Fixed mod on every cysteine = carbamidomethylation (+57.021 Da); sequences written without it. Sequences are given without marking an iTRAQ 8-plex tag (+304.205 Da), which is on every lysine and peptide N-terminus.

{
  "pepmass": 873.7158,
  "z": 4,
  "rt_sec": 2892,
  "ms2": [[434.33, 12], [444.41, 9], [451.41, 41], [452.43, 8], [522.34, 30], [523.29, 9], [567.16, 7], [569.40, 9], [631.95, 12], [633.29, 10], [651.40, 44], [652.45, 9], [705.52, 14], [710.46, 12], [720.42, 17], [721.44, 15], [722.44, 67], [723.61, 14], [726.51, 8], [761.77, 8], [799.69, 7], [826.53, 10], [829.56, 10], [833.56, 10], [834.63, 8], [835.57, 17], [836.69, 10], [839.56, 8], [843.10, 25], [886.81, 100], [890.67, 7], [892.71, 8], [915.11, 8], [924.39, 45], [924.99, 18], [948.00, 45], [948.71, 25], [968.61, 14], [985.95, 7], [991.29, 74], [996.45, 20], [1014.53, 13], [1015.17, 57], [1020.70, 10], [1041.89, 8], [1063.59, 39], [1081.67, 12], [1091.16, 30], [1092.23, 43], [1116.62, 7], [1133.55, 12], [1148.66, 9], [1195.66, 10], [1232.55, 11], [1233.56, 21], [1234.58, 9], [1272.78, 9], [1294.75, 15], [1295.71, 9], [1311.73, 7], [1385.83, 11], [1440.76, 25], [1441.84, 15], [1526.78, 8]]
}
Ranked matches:
- EGNDLYHEM(ox)IESGVINLKDATSK (0.95)
Formula: C130[13C]21H247N38[15N]3O50S; Error: -1.2 ppm; Intensity explained: 22%; Bond coverage: 12 of 22; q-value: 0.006; Order not fixed by the main ion series: G2-D4, S12-V14, I15-D19, A20-S22
Matched peaks:
451.41	y1+ +K
710.46	y4+ +ATS
799.69	y9++
924.99	y19+++
434.33	b1+ +E
720.42	b4+ +GND
833.56	b5+ +L
996.45	b6+ +Y
1133.55	b7+ +H
567.16	b7++
631.95	b8++ +E
705.52	b9++ +M(ox)
761.77	b10++ +I
826.53	b11++ +E
948.00	b14++ +SGV
1116.62	b7-NH3+
968.61	a6+
452.43	y1+ isotope

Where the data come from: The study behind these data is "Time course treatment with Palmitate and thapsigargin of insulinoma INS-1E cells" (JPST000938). Organism(s): Rattus rattus. Conditions of this sample: material: INS-1E insulinoma cells; strain: INS-1E. Digested with trypsin. Spectra were recorded on LTQ Orbitrap Velos using CID fragmentation. The fragment scans are low resolution (about ±0.5 m/z).